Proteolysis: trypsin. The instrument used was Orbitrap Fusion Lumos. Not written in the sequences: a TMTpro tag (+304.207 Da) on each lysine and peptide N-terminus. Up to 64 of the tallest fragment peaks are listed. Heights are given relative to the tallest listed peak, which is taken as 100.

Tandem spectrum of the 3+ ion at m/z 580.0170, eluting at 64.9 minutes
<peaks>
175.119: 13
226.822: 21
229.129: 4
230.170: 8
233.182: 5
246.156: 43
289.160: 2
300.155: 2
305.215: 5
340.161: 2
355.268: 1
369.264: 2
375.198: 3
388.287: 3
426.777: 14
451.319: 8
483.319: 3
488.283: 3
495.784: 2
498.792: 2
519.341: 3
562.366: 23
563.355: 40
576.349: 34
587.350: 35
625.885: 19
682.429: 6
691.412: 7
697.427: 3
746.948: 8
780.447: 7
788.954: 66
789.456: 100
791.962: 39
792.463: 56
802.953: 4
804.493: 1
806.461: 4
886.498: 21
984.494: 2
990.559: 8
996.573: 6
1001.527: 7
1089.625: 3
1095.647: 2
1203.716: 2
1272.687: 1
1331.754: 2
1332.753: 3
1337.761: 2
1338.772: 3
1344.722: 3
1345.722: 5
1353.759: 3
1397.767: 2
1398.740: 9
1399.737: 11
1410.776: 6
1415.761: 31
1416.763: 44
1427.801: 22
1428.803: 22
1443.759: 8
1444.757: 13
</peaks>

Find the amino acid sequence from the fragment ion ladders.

The precursor appears at m/z 580.0170 with charge 3+; its neutral mass is 1737.029 Da.

Beginning at water plus a proton (19.018), read the y ions from the C-terminus:
y1 175.119: +156.101 = R
y2 246.156: +71.037 = A
y3 375.198: +129.042 = E
y4 488.283: +113.085 = L/I
y5 587.350: +99.067 = V
y? 886.498: +299.148 = perhaps L/I + W (order unknown)
y? 1001.527: +115.029 = D
What remains between the final y ion and the whole peptide (MH+)? 736.51 = K(+304.21) with the terminal +304.21

Sequence with mass gaps: KD<299.148>VLEAR. Leu and Ile weigh the same, so both are written L.

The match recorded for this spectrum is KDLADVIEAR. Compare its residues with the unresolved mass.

299.148 Da is LAD, whose residues add up to 299.148.
Its calculated mass is 1737.028 Da, and the precursor gives 1737.029.

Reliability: confident
Marked peaks: 246.16 y2, 587.35 y5, 576.35 b5^2+, 886.50 y8, 625.89 b6^2+, 426.78 b2^2+, 175.12 y1, 746.95 b8^2+, 1001.53 y9, 682.43 b7^2+, 305.22 whole tag, 229.13 y2-NH3, 483.32 b3^2+, 375.20 y3, 488.28 y4, 369.26 b1^2+, 300.16 internal-DLA, 984.49 y9-NH3